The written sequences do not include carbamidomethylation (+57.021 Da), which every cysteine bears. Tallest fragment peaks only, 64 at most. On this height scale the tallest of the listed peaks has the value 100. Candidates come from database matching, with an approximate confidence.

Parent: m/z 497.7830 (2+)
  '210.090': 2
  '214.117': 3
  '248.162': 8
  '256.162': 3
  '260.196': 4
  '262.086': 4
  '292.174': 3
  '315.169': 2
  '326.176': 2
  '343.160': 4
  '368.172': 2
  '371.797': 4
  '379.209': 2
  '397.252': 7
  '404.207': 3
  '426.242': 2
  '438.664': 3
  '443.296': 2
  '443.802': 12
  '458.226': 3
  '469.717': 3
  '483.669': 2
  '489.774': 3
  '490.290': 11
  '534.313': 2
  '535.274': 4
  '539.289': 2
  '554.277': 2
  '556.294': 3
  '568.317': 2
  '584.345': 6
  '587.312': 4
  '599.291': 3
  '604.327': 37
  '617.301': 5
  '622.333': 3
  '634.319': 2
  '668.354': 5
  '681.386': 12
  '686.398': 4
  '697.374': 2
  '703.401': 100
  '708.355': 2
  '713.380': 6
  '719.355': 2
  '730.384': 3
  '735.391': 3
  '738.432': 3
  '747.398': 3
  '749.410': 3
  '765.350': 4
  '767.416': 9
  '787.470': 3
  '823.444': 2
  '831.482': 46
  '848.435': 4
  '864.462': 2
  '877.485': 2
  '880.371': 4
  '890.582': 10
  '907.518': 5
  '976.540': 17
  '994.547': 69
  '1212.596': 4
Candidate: YKVNELTK [0.99]
Elemental formula: C45H75N11O14
Error: +2.0 ppm
Observed mass: 993.551 Da
Order taken from the database: none
Interpreted peaks:
214.117	int VN
248.162	y2
343.160	int VNE
458.226	int NELT
490.290	y4
587.312	y5-NH3
604.327	y5
617.301	b5-NH3
634.319	b5
703.401	y6
730.384	b6-NH3
747.398	b6
831.482	y7
848.435	b7
994.547	prec
Probably mixed in: SGGLFHHIK/2 at m/z 498.28, with y2 260.196, y3 397.252, y4 534.313, b6 599.291, y5 681.386

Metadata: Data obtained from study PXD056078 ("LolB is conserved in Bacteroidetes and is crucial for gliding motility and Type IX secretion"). Biological source: Flavobacterium johnsoniae. The proteins had been digested by trypsin. The spectra were recorded on timsTOF Pro.